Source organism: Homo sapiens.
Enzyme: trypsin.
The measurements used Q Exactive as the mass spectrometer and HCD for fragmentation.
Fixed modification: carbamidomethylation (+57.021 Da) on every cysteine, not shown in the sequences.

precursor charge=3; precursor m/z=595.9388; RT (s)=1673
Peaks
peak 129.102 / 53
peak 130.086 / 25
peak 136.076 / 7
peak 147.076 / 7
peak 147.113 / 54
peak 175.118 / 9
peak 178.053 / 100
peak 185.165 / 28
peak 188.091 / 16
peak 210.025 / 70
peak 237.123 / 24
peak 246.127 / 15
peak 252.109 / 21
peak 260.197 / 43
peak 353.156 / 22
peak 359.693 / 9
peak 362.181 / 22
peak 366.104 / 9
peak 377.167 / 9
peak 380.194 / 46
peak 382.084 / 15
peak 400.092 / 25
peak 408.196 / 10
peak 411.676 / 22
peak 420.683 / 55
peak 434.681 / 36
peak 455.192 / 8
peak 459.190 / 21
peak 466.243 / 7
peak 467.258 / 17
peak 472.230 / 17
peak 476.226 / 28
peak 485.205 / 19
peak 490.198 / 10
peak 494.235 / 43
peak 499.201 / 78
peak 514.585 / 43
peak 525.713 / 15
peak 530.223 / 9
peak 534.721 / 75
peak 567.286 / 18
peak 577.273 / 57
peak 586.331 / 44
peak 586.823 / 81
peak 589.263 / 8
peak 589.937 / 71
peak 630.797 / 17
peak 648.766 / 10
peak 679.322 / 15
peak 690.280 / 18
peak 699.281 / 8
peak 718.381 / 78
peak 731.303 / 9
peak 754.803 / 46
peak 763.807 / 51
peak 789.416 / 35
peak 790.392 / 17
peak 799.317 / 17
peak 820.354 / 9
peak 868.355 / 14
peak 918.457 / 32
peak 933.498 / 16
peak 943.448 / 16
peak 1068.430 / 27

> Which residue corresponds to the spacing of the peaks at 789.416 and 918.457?
A residue mass of 129.043, that of glutamate (E), matches the observed gap of 129.041.

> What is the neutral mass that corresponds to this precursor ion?
Using (m/z − 1.00728) × 3, the mass is 1784.795 Da.

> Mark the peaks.
y1 at 147.113, y2 at 260.197, y6 at 718.381, y6++ at 359.693, y7 at 789.416, y8 at 918.457, y13+++ at 514.585, b4 at 530.223, b6 at 731.303, b7 at 868.355, b7++ at 434.681, b8++ at 499.201, b9 at 1068.430, b9++ at 534.721, b11++ at 648.766, b13++ at 763.807, b14++ at 820.354, y1-H2O at 129.102, y1-NH3 at 130.086, b8-H2O++ at 490.198, b9-H2O++ at 525.713, b12-H2O++ at 690.280, b13-H2O++ at 754.803, prec-H2O+++ at 589.937, PMTE internal at 459.190

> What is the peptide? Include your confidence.
EDERNSHEAPMTEIK 99%